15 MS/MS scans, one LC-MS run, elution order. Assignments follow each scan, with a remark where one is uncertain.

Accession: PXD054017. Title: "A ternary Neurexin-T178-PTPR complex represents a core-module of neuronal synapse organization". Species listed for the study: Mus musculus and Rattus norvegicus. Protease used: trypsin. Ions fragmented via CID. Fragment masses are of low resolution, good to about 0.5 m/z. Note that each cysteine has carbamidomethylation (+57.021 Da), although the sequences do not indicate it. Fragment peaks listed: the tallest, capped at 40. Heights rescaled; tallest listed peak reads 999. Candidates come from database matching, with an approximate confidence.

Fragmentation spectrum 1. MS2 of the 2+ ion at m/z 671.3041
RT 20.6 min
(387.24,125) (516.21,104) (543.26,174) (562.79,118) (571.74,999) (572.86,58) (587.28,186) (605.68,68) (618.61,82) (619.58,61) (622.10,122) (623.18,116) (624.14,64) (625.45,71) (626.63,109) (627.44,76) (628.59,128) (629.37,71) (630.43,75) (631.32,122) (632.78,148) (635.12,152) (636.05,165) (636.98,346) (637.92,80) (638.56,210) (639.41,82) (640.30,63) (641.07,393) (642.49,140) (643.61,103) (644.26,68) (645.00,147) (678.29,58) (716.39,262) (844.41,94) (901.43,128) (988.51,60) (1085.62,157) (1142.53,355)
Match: AQGPSGQEAES[Formyl]PR, fairly confident
Calculated monoisotopic mass: 1340.5957 Da | Bond coverage: 10 of 12 | Species: Mus musculus
Annotation: y11^2 571.74, y11 1142.53, y6 716.39, y5 587.28, y10^2 543.26, y12^2 636.05, y10 1085.62, y8 901.43, y3 387.24, y11-H2O^2 562.79, y4 516.21, y7 844.41, y9 988.51

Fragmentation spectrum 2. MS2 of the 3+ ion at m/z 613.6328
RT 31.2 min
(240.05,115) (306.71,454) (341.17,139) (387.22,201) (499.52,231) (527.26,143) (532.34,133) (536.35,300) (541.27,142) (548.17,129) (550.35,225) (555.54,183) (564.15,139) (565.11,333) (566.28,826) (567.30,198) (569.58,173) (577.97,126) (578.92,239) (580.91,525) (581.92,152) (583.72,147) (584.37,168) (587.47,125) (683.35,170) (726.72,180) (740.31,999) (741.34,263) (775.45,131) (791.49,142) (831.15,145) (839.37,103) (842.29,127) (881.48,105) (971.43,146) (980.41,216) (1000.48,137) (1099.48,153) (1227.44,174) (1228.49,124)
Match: EKPLSGGDSEVGAPQPS[Formyl]R, fairly confident
Calculated monoisotopic mass: 1837.8806 Da | Bond coverage: 6 of 17 | Species: Mus musculus
Annotation: y7 740.31, b6^2 or y5^2 306.71, y7+i 741.34, b12^2 578.92, b11^2 550.35, y3 387.22, b15^2 726.72, y12 or b13 1227.44, y6 683.35, a6 584.37, b11 1099.48, a5 527.26, b11-H2O^2 541.27, y16^2 791.49, b10 1000.48, b16^2 775.45, b2-H2O 240.05, y8 839.37

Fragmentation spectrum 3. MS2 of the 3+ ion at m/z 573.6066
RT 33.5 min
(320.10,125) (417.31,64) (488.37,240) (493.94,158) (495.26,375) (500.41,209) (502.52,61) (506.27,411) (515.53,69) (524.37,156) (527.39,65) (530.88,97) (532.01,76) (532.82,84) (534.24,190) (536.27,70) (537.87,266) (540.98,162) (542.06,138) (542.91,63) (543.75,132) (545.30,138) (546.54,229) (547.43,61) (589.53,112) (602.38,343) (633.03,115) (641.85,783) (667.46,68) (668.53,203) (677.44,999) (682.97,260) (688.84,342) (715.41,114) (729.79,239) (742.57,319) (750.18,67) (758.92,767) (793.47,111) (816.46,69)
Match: SS[Formyl]YASQHSQLGQELR, tentative; or [Formyl]-SSYASQHSQLGQELR, doubtful; or S[Formyl]SYASQHSQLGQELR, doubtful
Too few site-determining ions to place the modification firmly.
Species: Mus musculus
Annotation for the leading candidate: y12^2 677.44, y11^2 641.85, y13^2 758.92, b5-H2O or y13^3 506.27, y5 602.38, y12-H2O^2 668.53, y9^2 534.24, b9-H2O^2 493.94, b5 524.37, y4 545.30, y11-H2O^2 633.03, y6 715.41, y14^2 816.46, y4-H2O 527.39, y3 417.31

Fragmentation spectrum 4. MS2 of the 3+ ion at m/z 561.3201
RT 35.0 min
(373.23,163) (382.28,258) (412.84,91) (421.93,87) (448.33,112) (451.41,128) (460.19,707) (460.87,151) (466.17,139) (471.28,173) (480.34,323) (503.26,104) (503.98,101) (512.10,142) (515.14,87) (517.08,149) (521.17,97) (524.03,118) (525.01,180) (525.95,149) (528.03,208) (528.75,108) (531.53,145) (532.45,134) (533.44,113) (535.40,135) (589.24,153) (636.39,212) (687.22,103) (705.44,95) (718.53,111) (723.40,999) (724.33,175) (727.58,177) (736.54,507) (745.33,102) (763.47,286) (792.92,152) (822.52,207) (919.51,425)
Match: PLKLHSSPVSSTLTSK, confident
Calculated monoisotopic mass: 1680.9410 Da | Bond coverage: 8 of 15 | Species: Mus musculus | Specificity: one end was not made by the enzyme
Annotation: y7 723.40, y9^2 460.19, y14^2 736.54, y9 919.51, b9^2 480.34, b7 763.47, b7^2 382.28, y6 636.39, y8 822.52, y7+i 724.33, y15^2 792.92, b10^2 524.03, y4 448.33, y10^2 503.98, y7-H2O 705.44, b8-H2O^2 421.93

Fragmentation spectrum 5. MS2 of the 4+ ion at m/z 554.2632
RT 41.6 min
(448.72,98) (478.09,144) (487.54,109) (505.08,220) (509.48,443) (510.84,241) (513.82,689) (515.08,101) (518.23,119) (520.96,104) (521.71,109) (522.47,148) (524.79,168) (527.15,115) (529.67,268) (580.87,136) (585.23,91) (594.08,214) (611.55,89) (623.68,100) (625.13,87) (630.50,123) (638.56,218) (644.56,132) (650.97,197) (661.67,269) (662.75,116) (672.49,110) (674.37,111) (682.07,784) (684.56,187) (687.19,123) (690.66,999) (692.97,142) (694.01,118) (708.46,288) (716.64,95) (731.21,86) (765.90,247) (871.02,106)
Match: GSSNKPLN[Deamidated]DNQWHNVM[Oxidation]ISR, tentative; or GSSNKPLNDN[Deamidated]QWHNVM[Oxidation]ISR, doubtful; or GSSNKPLNDNQ[Deamidated]WHNVM[Oxidation]ISR, doubtful; or GSSNKPLNDNQWHN[Deamidated]VM[Oxidation]ISR, doubtful
Too few site-determining ions to place the modification firmly.
Annotation for the leading candidate: y17^3 690.66, y11^2 708.46, y12^2 765.90, y9^2 594.08, y10^2 650.97, y14^2 871.02, b10^2 515.08

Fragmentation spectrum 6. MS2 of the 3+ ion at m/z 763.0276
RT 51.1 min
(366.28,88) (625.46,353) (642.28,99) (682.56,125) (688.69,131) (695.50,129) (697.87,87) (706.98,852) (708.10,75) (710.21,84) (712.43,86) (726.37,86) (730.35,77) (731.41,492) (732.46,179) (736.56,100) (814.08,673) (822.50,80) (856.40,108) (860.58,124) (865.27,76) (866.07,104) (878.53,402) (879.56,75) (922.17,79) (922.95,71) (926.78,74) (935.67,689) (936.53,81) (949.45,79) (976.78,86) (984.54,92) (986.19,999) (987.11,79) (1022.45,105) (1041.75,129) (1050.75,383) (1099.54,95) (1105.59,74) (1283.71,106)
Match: DAETNETIYCTKEPFIQAR as its M+1 isotope, confident
Calculated monoisotopic mass: 2285.0634 Da | Bond coverage: 9 of 18
Annotation: y16^2 986.19, y11^2 706.98, y15^2 935.67, y13^2 814.08, y6 731.41, y14^2 878.53, y17^2 1050.75, y10^2 625.46, y6+i 732.46, y17-H2O^2 1041.75, y7 860.58, b8-H2O 856.40, b6-H2O 642.28, y6^2 366.28, y11-H2O^2 697.87

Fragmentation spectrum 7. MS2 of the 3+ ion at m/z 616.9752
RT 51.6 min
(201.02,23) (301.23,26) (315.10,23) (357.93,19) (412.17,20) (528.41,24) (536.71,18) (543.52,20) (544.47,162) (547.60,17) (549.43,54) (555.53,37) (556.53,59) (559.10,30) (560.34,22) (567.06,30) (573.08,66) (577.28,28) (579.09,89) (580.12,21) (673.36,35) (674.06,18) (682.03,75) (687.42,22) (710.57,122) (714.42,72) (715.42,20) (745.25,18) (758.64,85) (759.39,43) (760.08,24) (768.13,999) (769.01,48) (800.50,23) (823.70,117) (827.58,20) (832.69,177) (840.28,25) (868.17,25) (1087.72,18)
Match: GGAEN[Deamidated]GQFPYLGEVKPGK, confident
Calculated monoisotopic mass: 1847.9054 Da | Bond coverage: 10 of 17
Annotation: y14^2 768.13, y15^2 832.69, y10^2 544.47, y13^2 710.57, b16^2 or y15-H2O^2 823.70, y16^3 579.09, y12^2 682.03, y7 714.42, y15^3 555.53, y3 301.23, y16^2 868.17, y5 528.41, b4 315.10, y8 827.58, y7+i 715.42, y10 1087.72

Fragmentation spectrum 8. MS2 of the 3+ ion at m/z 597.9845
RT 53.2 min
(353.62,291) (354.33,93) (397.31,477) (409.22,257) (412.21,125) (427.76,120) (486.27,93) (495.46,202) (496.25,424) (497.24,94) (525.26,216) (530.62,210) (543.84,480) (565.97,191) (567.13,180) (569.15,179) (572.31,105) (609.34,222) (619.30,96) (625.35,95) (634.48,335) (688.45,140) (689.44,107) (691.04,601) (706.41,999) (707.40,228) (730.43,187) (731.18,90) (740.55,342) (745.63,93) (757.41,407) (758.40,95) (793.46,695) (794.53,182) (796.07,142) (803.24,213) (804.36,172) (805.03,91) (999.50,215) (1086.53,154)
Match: SPQVLYS[Formyl]PVSPLSPHR, fairly confident
Calculated monoisotopic mass: 1790.9315 Da | Bond coverage: 11 of 15
Annotation: y6 706.41, y7 793.46, y12^2 691.04, b10^2 543.84, y7^2 397.31, y4 496.25, y13^2 740.55, y11^2 634.48, y3 409.22, y6+i 707.40, y5 609.34, b5 525.26, b9 999.50, b7 803.24, y9^2 495.46, y7+i 794.53, y15^3 569.15, b10 1086.53, b6 688.45, b4 412.21, y11-H2O^2 625.35, y4+i 497.24, y9-H2O^2 486.27

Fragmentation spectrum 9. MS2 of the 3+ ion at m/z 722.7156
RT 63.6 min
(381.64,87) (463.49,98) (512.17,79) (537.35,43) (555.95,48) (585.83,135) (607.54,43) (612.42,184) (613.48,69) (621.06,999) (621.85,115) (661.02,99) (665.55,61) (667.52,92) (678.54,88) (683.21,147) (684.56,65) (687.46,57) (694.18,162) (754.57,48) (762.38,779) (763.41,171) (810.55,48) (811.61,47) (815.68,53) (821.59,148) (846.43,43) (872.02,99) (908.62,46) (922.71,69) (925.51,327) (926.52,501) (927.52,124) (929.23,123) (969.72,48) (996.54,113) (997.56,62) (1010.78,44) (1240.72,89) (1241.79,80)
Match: RLSLAAAAGDPFAYPGAGGLYK, confident
Calculated monoisotopic mass: 2165.1269 Da | Bond coverage: 11 of 21 | Specificity: one end was not made by the enzyme
Annotation: y12^2 621.06, y8 762.38, b10 926.52, y9 925.51, b6 612.42, y8+i 763.41, b12^2 585.83, b10+i 927.52, b20^2 929.23, y10 996.54, y9^2 463.49, y12 1240.72, y13^2 678.54, y8^2 381.64, y12+i 1241.79, b11^2 512.17, b6+i 613.48, y10+i 997.56, b17^2 815.68, b8 754.57, b21^2 1010.78, y5 537.35

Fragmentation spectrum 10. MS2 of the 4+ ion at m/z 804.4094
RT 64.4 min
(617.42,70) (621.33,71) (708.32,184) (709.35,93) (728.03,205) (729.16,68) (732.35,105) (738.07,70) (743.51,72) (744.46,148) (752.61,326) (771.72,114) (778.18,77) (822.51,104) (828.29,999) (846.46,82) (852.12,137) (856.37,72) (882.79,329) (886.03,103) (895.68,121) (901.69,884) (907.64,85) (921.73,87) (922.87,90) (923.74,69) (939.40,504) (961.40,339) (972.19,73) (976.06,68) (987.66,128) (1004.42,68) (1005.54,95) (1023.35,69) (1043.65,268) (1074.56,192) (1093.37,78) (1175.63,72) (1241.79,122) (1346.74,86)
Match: SPDVLGYPEAVLQNSRPPSEEPIHQLQGR as its M+1 isotope, doubtful; or SPDVLGYPEAVLQN[Deamidated]SRPPSEEPIHQLQGR, doubtful; or SPDVLGYPEAVLQ[Deamidated]NSRPPSEEPIHQLQGR, doubtful
Species: Mus musculus
Annotation for the leading candidate: y22^3 828.29, y24^3 901.69, y25^3 939.40, b18^2 961.40, y23^3 882.79, y18^2 1043.65, y13^2 744.46, y22^2 or b12 1241.79, b7 732.35, y14^2 822.51, y16^2 922.87, y19^2 1093.37, y26^3 972.19, b12^2 621.33, b19^2 1004.42

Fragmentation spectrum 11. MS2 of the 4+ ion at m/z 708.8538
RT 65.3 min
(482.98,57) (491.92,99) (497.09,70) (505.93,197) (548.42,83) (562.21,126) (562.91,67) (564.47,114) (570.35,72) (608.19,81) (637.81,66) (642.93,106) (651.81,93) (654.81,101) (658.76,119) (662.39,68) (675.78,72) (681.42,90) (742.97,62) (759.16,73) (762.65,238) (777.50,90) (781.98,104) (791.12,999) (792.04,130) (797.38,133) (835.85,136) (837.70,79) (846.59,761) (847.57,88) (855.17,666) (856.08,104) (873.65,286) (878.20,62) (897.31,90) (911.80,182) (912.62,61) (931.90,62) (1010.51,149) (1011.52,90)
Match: SFHSFYQLLQGGSEQM[Oxidation]LHSLHLQK as its M+1 isotope, fairly confident
Calculated monoisotopic mass: 2830.3861 Da | Bond coverage: 6 of 23
Annotation: y14^2 791.12, y15^2 855.17, y13^2 762.65, b8^2 505.93, y16^2 911.80, b8 1010.51, b9^2 or y9^2 562.21, b11^2 654.81, b7 897.31, b8+i 1011.52, y16^3 608.19, y15^3 570.35, y19^3 742.97

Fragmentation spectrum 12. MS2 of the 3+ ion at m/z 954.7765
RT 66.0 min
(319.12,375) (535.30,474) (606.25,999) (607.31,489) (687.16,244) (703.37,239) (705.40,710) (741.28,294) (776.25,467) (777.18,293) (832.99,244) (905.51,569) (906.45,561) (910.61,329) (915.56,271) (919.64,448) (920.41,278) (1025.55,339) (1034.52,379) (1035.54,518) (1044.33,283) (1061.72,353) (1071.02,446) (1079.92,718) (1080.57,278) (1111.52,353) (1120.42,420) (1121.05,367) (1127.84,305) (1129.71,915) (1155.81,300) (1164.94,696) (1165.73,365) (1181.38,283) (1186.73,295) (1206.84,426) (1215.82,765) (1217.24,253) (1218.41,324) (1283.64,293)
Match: LDSEASAHTLPEDTLTFEEAVATN[Deamidated]SGR, fairly confident
Calculated monoisotopic mass: 2861.3203 Da | Bond coverage: 8 of 26 | Species: Mus musculus
Annotation: y6 606.25, b20^2 1079.92, y7 705.40, b22^2 1164.94, y9 905.51, y6+i 607.31, y5 535.30, y17^2 919.64, y10 1034.52, y3 319.12, b10 1025.55, b22-H2O^2 1155.81, b19^2 1044.33

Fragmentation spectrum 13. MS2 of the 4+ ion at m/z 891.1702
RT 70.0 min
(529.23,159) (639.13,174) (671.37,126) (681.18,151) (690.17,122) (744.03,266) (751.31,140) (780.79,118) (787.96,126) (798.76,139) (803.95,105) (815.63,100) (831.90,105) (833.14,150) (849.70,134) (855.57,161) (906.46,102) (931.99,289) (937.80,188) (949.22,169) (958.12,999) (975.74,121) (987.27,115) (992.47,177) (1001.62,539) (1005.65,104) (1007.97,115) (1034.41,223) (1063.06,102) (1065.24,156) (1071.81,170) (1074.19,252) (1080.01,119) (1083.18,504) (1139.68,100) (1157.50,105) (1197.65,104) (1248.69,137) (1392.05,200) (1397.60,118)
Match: SGSEYNLPAFMSLYSPTETPSGSSTTPS[Formyl]SGRPLK, doubtful; or SGSEYNLPAFMSLYSPTETPSGSSTTPSS[Formyl]GRPLK, doubtful
Too few site-determining ions to place the modification firmly.
Annotation for the leading candidate: y19^2 958.12, y20^2 1001.62, y21^2 1083.18, y15^2 744.03, y21-H2O^2 1074.19, y10 1071.81, b7 751.31, y24^2 1248.69, y28^3 975.74, b13 1397.60, b11 1197.65, y22^2 1139.68

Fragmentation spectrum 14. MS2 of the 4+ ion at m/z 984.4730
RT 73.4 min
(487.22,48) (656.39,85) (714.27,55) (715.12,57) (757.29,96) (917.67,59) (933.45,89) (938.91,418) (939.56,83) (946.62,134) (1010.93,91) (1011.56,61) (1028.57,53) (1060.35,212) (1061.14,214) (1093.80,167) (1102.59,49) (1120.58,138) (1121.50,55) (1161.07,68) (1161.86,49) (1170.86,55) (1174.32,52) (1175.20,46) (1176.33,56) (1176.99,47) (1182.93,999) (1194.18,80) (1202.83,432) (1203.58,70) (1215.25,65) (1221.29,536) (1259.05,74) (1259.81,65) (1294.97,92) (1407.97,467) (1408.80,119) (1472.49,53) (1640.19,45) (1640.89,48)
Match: ICDPGLTSFEPEALGNLVEGM[Oxidation]DFHKFYFENLLSK as its M+1 isotope, fairly confident
Calculated monoisotopic mass: 3932.8641 Da | Bond coverage: 12 of 33
Annotation: y31^3 1182.93, y32^3 1221.29, y24^2 1407.97, y20^2 1202.83, y24^3 938.91, y28^3 1093.80, b10 1120.58, y15^2 946.62, b7 757.29, y22^2 1294.97, y16^2 1010.93, b6 656.39, y21^2 1259.05, b10+i 1121.50, y25^2 1472.49, y19^2 1174.32, b10-H2O 1102.59, y28^2 1640.19

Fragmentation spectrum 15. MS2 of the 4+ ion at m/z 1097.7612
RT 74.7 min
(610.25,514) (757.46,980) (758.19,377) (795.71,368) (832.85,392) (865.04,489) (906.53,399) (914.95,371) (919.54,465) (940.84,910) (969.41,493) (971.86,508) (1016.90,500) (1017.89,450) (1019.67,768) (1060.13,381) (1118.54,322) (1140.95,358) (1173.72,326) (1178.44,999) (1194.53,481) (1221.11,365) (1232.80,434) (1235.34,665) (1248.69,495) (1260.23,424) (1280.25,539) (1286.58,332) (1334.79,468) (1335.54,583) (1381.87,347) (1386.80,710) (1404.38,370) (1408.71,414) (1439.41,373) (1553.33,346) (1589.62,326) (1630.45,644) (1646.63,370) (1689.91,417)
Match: NIDSNPYDTDKM[Oxidation]AAEFIQQFNNQAFSVGQQLVFSFNDK as its M+1 isotope, fairly confident
Calculated monoisotopic mass: 4386.0175 Da | Bond coverage: 8 of 37
Annotation: y6 757.46, b24^2 1386.80, y22^2 1280.25, y5 610.25, y8 969.41, b8 919.54, b16^2 914.95, y12 1381.87, b27^2 1553.33